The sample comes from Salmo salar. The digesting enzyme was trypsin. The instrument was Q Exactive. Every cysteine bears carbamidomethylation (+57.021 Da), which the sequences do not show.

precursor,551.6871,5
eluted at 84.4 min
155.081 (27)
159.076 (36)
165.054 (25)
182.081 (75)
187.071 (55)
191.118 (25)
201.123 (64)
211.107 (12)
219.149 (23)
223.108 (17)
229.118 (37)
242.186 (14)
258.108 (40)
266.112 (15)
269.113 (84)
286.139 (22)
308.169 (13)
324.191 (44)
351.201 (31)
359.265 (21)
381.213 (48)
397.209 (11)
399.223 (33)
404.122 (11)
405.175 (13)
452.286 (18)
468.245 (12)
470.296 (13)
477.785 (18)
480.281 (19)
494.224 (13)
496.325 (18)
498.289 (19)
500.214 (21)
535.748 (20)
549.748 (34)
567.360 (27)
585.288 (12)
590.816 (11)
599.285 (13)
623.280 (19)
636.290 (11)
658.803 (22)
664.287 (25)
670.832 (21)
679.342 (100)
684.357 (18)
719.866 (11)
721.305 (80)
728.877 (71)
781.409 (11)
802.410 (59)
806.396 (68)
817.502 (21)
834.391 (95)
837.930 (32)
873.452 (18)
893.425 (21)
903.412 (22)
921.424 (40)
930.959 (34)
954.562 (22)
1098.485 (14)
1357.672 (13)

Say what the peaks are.
y3 +VIK at 359.27, y4 +H at 496.33, y5 +A at 567.36, y7 +HI at 817.50, y8 +H at 954.56, y8^2+ at 477.79, y11 +CQD at 1357.67, y11^2+ at 679.34, y12^2+ +V at 728.88, y13^2+ +F at 802.41, y14^2+ +A at 837.93, y15^2+ +A at 873.45, y16^2+ +D at 930.96, b2 +EV at 229.12, b4 +LG at 399.22, b5 +V at 498.29, b7 +EG at 684.36, b8 +P at 781.41, y2-H2O at 242.19, y10-NH3^2+ at 590.82, y11-NH3^2+ at 670.83, y12-H2O^2+ at 719.87, b2-H2O at 211.11, b3-H2O at 324.19, b4-H2O at 381.21, b5-H2O at 480.28, a2 at 201.12, a5 at 470.30, GP internal at 155.08, EG-CO internal at 159.08, EG internal at 187.07, DAA internal at 258.11, GVE internal at 286.14, AHV internal at 308.17, EGPI internal at 397.21, CQD internal at 404.12, DAAF internal at 405.18, PIDAA internal at 468.25

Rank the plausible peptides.
EVLGVEGPIDAAFVCQDHHIAHVIK (0.99)

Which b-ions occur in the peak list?
b2, b4, b5, b7 and b8.